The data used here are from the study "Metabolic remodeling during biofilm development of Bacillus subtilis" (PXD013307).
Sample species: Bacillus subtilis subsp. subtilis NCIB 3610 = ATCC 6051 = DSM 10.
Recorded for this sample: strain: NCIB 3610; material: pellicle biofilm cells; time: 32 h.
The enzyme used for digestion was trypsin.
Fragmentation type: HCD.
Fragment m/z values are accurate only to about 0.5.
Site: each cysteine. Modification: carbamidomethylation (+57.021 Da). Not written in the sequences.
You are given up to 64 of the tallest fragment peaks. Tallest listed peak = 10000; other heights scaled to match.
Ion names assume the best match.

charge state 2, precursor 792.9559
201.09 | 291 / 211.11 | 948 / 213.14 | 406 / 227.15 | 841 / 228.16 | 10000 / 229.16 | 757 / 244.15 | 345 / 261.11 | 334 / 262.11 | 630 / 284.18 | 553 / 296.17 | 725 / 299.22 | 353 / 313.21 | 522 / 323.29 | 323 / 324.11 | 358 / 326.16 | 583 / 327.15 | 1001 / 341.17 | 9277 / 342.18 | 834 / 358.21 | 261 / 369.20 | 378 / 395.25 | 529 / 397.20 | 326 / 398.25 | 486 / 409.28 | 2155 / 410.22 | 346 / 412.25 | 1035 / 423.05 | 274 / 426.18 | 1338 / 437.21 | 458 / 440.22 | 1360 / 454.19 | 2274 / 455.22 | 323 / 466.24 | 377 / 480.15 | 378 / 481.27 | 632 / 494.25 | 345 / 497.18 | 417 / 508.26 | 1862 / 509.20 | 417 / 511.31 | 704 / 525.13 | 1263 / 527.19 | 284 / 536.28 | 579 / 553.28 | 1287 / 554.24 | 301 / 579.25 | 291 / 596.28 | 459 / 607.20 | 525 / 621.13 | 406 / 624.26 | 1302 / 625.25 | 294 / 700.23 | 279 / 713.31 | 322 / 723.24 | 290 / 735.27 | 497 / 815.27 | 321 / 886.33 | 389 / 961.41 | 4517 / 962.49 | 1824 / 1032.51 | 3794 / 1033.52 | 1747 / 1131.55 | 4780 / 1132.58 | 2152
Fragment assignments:
- y2 +DK, 262.11
- y3 +F, 409.28
- y4 +V, 508.26
- y6 +NI, 735.27
- y8 +PE, 961.41
- y8++, 481.27
- y9 +A, 1032.51
- y10 +V, 1131.55
- b2 +LN, 228.16
- b3 +L, 341.17
- b4 +I, 454.19
- b5 +V, 553.28
- b6 +A, 624.26
- y2-H2O, 244.15
- b2-NH3, 211.11
- b3-H2O, 323.29
- b3-NH3, 324.11
- b4-NH3, 437.21
- b5-NH3, 536.28
- a3, 313.21
- a4, 426.18
- a6, 596.28
- y3 13C, 410.22
- b4 13C, 455.22
- y4 13C, 509.20
- b5 13C, 554.24
- b6 13C, 625.25
- y8 13C, 962.49
- y9 13C, 1033.52
- y10 13C, 1132.58
Interpretation: LNLIVAPENIVFDK (0.99)
Molecular formula: C74H121N17O21; Mass error: +3.1 ppm; Intensity explained: 76%; Protein: ESX secretion system protein YukC (yukC, P71070); Protein positions: 105-118; Organism: Bacillus subtilis; Measured neutral mass: 1583.897 Da; Order not fixed by the main ion series: L1-N2, P7-E8, N9-I10, D13-K14